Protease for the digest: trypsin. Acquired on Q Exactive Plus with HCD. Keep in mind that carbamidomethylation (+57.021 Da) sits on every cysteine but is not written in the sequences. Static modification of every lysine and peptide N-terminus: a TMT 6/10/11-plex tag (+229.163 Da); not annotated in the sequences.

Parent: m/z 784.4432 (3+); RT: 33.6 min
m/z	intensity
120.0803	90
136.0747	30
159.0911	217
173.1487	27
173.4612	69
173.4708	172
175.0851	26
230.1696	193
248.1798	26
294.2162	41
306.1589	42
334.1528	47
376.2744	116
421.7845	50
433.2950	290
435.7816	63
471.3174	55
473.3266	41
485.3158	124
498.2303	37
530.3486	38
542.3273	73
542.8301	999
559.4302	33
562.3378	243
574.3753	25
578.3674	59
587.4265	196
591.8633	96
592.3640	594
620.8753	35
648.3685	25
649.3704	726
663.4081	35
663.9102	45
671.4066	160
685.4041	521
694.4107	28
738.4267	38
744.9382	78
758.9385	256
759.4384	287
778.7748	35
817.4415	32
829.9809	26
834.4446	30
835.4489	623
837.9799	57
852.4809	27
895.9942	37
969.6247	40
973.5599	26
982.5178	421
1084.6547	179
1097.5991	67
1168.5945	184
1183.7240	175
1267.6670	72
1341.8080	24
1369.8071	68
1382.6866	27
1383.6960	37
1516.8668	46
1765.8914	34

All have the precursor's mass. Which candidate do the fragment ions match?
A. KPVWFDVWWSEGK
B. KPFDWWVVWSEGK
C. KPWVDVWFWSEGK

Which one? C, KPWVDVWFWSEGK.

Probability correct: 99%
Fragment matches: imm(F) at 120.0803, imm(W) at 159.0911, cleaved tag at 230.1696, b1^2 at 294.2162, internal WF-CO at 306.1589, internal WF at 334.1528, y1 at 376.2744, y2 at 433.2950, b3^2 at 435.7816, b4^2 at 485.3158, internal PWVD at 498.2303, b5^2 at 542.8301, a1 at 559.4302, y3 at 562.3378, b1 at 587.4265, b6^2 at 592.3640, y4 at 649.3704, b7^2 at 685.4041, b8^2 at 758.9385, b8^2 13C at 759.4384, y5-H2O at 817.4415, y5 at 835.4489, b4 at 969.6247, y6 at 982.5178, b5 at 1084.6547, y7 at 1168.5945, b6 at 1183.7240, y8 at 1267.6670, a7 at 1341.8080, b7 at 1369.8071, y9 at 1382.6866, y9 13C at 1383.6960, b8 at 1516.8668